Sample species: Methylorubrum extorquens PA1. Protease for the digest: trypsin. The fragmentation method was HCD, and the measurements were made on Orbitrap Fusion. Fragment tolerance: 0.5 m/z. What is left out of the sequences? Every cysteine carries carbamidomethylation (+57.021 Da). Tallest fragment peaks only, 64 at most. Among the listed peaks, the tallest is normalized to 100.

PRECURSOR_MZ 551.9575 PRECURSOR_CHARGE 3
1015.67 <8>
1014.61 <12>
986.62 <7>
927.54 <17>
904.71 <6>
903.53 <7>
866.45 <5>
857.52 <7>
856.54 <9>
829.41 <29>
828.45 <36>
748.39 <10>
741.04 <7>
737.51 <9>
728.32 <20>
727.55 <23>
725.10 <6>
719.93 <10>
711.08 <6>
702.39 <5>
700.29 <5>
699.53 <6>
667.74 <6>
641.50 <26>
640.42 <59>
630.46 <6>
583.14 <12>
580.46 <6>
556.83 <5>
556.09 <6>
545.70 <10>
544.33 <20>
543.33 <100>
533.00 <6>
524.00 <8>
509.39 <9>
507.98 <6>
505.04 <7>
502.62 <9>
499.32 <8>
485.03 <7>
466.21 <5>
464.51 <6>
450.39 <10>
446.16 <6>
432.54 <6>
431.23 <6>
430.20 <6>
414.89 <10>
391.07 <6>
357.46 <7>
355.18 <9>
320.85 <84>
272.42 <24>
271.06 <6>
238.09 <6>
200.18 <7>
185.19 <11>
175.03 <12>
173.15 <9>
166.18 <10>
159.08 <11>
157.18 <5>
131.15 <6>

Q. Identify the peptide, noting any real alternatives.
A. SAERPTGEVSPPSAIR, 0.99

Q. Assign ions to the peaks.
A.
y1 175.03
y5 543.33
y5(2+) 272.42
y6 640.42
y6(2+) 320.85
y7 727.55
y14(2+) 748.39
b2 159.08
b7 699.53
b8 828.45
b8(2+) 414.89
b9 927.54
b9(2+) 464.51
b10 1014.61
b10(2+) 507.98
y1-H2O 157.18
a2 131.15
y5 M+1 544.33
y6 M+1 641.50
b10 M+1 1015.67

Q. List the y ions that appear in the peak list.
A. y1, y5, y6, y7 and y14.

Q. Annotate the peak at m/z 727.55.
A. m/z 727.55 is assigned as y7, that is, the last 7 residues (SPPSAIR), charge 1+.

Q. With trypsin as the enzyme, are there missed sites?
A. There are none.

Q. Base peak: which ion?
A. You are looking at y5 at m/z 543.33, which corresponds to the last 5 residues (PSAIR), charge 1+.